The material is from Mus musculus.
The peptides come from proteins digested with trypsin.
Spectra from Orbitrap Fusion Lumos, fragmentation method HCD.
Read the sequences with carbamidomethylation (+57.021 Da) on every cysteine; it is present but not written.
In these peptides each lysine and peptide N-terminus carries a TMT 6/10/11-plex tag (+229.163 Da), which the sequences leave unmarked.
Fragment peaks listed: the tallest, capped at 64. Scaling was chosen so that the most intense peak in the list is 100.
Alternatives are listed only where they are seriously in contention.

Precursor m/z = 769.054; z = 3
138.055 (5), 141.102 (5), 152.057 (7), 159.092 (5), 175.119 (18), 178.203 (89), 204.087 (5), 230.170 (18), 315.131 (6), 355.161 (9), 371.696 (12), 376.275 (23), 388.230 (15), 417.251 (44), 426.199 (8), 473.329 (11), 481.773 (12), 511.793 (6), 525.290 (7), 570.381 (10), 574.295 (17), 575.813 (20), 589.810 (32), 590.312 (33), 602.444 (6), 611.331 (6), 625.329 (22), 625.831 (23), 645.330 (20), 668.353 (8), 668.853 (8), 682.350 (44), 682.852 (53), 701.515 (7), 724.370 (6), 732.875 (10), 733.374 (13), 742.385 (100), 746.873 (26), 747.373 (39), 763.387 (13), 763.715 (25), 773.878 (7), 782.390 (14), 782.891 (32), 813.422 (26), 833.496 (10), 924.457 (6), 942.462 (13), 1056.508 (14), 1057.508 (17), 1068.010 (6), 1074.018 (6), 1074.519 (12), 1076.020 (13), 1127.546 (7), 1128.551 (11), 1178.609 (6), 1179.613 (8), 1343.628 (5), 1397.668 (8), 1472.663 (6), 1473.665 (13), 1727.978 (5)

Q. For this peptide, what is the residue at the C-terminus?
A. That is arginine (R).

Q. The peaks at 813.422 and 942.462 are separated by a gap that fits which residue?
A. The spacing of 129.040 matches glutamate (E), whose residue mass is 129.043.

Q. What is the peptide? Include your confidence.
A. {"KMDESEANEAPAGEAAAR": "99%"}

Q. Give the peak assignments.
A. 175.119: y1; 230.170: tag ion; 315.131: internal-EAN; 355.161: internal-PAGE; 371.696: y8++; 388.230: y4; 417.251: b3++; 426.199: internal-PAGEA; 481.773: b4++; 525.290: b5++; 574.295: y6; 589.810: b6++; 590.312: b6++ 13C; 625.329: b7++; 625.831: b7++ 13C; 645.330: y7; 682.350: b8++; 682.852: b8++ 13C; 724.370: y8-H2O; 742.385: y8; 746.873: b9++; 747.373: b9++ 13C; 763.387: precursor-NH3+++; 763.715: precursor-NH3+++ 13C; 773.878: b10-NH3++; 782.390: b10++; 813.422: y9; 833.496: b3; 924.457: y10-H2O; 942.462: y10; 1056.508: y11; 1057.508: b17-NH3++; 1127.546: y12; 1178.609: b6; 1179.613: b6 13C; 1343.628: y14; 1472.663: y15

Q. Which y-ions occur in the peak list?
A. y1, y4, y6, y7, y8, y9, y10, y11, y12, y14 and y15.